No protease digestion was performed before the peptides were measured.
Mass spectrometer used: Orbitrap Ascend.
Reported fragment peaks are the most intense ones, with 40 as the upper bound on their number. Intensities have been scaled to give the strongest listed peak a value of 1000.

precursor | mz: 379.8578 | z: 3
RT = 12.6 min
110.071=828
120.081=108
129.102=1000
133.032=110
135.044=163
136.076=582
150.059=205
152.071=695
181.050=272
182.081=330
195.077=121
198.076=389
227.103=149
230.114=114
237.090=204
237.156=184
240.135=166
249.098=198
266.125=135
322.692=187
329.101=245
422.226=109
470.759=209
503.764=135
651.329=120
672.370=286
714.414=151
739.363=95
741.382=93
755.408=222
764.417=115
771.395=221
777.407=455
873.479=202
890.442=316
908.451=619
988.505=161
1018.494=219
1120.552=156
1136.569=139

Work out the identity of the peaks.
y1 150.06
y2 237.09
y6 771.40
y7 908.45
b2 230.11
b5 651.33
b6 764.42
b8 988.51
y7-H2O 890.44
y8-H2O 1018.49
int(HQR) 422.23
imm H 110.07

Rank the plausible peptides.
TQHQRIHSM (0.99)

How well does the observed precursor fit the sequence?
Computed m/z 379.8576, giving +0.6 ppm error.

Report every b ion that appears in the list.
b2, b5, b6 and b8.

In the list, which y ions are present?
y1, y2, y6 and y7.

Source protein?
Zinc finger protein 302 (ZNF302, Q9NR11), residues 436 to 444.